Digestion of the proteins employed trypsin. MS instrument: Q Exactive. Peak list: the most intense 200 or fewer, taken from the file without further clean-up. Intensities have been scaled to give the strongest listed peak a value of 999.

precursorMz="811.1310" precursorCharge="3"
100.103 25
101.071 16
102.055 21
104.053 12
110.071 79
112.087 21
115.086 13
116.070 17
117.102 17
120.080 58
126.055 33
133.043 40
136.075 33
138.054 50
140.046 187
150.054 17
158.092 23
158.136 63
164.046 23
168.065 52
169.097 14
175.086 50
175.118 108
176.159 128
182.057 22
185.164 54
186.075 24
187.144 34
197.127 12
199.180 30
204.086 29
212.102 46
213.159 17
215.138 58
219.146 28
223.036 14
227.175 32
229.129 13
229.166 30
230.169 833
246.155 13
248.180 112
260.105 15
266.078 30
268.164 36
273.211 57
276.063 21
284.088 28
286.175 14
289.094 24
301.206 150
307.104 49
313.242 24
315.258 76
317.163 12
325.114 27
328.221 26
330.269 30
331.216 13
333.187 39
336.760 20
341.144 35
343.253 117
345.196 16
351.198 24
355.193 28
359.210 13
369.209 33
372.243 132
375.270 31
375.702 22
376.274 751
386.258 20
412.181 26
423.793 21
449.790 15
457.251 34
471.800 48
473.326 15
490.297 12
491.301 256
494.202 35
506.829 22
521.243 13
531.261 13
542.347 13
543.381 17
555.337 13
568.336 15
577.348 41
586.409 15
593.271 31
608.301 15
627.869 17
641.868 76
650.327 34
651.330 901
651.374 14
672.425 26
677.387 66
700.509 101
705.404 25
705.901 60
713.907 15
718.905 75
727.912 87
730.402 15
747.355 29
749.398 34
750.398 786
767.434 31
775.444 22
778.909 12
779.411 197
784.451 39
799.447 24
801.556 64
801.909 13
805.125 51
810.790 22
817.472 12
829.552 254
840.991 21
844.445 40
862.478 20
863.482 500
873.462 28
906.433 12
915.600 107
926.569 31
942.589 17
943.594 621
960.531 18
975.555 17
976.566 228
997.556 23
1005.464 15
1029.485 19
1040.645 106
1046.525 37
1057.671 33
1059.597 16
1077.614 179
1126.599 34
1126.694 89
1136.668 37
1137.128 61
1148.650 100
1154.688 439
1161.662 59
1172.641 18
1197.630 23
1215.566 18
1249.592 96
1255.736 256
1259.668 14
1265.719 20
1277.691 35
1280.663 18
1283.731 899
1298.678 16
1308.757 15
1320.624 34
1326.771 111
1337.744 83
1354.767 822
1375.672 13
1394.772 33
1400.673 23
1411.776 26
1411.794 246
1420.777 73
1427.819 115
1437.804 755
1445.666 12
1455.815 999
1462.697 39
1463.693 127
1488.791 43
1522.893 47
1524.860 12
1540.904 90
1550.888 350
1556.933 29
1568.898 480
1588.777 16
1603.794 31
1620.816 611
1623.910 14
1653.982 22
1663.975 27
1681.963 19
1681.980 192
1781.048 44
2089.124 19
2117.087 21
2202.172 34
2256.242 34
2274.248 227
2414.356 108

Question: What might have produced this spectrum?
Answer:
  (tmt)-IK(tmt)ENPNEATLLVC(cam)DK(tmt) (99%)

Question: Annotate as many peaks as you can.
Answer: y1 +K(tmt) (376.274), y2 +D (491.301), y2^2 (246.155), y3 +C(cam) (651.330), y4 +V (750.398), y4^2 (375.702), y5 +L (863.482), y6 +L (976.566), y7 +T (1077.614), y8 +A (1148.650), y9 +E (1277.691), y11 +PN (1488.791), y14 +K(tmt)EN (2089.124), b1 +(tmt)-I (343.253), b2 +K(tmt) (700.509), b3 +E (829.552), b4 +N (943.594), b5 +P (1040.645), b6 +N (1154.688), b7 +E (1283.731), b8 +A (1354.767), b9 +T (1455.815), b10 +L (1568.898), b11 +L (1681.980), b12 +V (1781.048), y3-H2O^2 (317.163), y7-H2O (1059.597), b4-NH3 (926.569), b6-H2O (1136.668), b7-H2O (1265.719), b8-NH3 (1337.744), b9-H2O (1437.804), b10-H2O (1550.888), b11-H2O (1663.975), a1 (315.258), a3 (801.556), a4 (915.600), a6 (1126.694), a7 (1255.736), a8 (1326.771), a9 (1427.819), a10 (1540.904), a11 (1653.982), precursor-H2O^3 (805.125), LV-CO internal (185.164), TL-CO internal (187.144), TL-H2O internal (197.127), LL-CO internal (199.180), NP internal (212.102), LV internal (213.159), TL internal (215.138), LL internal (227.175), VC(cam) internal (260.105), ATL-H2O internal (268.164), C(cam)D internal (276.063), ATL internal (286.175), TLL internal (328.221), ENP internal (341.144), PNEA internal (412.181), imm E (102.055), imm C(cam) (133.043), intact tag (230.169)

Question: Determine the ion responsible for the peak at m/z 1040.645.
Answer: You are looking at b5 at m/z 1040.645, which corresponds to the first 5 residues (IKENP), charge 1+.

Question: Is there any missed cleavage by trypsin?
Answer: The peptide has 1, after K2.